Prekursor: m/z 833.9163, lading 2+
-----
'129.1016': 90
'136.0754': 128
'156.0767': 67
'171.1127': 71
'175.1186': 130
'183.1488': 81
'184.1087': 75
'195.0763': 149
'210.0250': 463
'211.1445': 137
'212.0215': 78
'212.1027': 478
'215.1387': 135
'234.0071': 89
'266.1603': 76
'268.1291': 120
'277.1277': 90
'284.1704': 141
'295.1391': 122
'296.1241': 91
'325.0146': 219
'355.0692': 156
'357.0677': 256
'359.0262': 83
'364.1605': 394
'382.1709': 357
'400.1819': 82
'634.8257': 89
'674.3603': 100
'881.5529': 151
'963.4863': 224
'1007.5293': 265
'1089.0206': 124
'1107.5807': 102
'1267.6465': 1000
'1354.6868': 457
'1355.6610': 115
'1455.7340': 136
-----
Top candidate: NPTSPYSFVNYLHK
Confidence: 0.90
Next best: none close
Elemental formula: C78H111N19O22; Error: +1.8 ppm; Matched intensity: 53%; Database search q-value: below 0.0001; Species: Pseudomonas aeruginosa
Fragment matches:
ion	m/z
y(1)-H2O	129.1016
immonium Y	136.0754
a(2)	184.1087
b(2)-NH3	195.0763
b(2)	212.1027
y(2)-H2O	266.1603
y(2)	284.1704
b(3)-H2O	295.1391
b(3)-NH3	296.1241
b(4)-H2O	382.1709
b(4)	400.1819
y(5)	674.3603
y(8)	1007.5293
y(10)	1267.6465
y(11)	1354.6868
y(12)	1455.7340

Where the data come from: Biological source: Pseudomonas aeruginosa PAO1. Experimental condition: strain: PAO1; material: cell lysate; medium: iron-starvation medium. Digestion: trypsin. Which instrument? Q Exactive.